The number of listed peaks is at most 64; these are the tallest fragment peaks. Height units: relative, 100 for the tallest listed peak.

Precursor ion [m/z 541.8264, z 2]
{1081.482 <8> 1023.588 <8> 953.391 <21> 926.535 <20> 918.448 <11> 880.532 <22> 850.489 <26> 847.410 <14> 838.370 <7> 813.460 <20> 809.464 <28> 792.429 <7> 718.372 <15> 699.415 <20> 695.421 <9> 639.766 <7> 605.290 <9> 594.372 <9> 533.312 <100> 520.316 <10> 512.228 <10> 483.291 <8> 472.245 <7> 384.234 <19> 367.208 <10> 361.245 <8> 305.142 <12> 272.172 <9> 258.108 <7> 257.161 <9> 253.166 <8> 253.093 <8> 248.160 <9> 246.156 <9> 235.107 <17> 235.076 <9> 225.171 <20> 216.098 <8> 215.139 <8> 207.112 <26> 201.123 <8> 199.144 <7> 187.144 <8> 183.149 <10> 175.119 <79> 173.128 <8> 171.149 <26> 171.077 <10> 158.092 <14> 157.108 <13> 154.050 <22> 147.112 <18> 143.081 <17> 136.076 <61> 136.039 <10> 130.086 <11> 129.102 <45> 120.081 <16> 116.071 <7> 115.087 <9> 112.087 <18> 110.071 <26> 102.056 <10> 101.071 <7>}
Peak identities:
175.119	y(1) +R
699.415	y(6)
813.460	y(7) +N
926.535	y(8) +L
384.234	b(3) +RLN
594.372	b(5) +PL
695.421	b(6) +T
809.464	b(7) +N
157.108	y(1)-H2O
158.092	y(1)-NH3
257.161	y(2)-NH3
253.166	b(2)-NH3
367.208	b(3)-NH3
792.429	b(7)-NH3
533.312	parent-NH3 2+
112.087	imm. R-NH3
Putative peptide: RLNPLTNVR (99%)
Elemental formula: C46H83N17O13; Precursor error: +2.4 ppm; Intensity explained: 36%; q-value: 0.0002; Protein: Large ribosomal subunit protein uL4 (RpL4, P09180); Observed mass: 1081.638 Da

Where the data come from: The specimen is from Drosophila melanogaster. The digest was prepared with trypsin. Instrument: Q Exactive, HCD.